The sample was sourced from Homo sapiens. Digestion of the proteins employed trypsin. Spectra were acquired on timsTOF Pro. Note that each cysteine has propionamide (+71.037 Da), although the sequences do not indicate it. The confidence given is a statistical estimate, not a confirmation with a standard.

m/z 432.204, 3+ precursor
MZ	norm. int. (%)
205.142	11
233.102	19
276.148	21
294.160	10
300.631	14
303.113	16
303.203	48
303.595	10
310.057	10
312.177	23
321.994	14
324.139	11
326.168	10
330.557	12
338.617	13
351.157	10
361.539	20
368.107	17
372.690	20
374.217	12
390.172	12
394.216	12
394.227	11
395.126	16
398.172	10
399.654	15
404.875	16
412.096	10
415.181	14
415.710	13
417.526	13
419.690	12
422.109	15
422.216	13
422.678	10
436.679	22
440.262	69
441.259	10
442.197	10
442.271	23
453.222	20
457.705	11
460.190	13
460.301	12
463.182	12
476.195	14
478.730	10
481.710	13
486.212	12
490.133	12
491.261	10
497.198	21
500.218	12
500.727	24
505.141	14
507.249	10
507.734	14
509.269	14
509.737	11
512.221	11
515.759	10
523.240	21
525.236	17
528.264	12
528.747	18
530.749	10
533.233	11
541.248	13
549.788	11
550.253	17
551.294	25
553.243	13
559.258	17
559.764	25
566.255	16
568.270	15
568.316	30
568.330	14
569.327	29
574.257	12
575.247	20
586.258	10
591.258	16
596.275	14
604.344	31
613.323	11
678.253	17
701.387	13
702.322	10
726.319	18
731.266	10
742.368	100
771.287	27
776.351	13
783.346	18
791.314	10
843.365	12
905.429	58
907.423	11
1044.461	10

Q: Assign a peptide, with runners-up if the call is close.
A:
1. LM(+15.99)EYCQHGVK: 99%

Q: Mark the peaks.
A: 303.203 = y3; 440.262 = y4; 568.316 = y5; 742.368 = y6; 905.429 = y7; 453.222 = y7^2; 591.258 = y9^2; 390.172 = b3; 551.294 = y5-NH3; 276.148 = y5-NH3^2; 559.258 = y9-CH4SO^2; 422.216 = int QHGV

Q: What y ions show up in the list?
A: y3, y4, y5, y6, y7 and y9.

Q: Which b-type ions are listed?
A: b3.

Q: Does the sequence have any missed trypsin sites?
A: Count: 0.

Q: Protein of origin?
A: Cytosolic 10-formyltetrahydrofolate dehydrogenase (ALDH1L1, O75891), residues 758 to 767.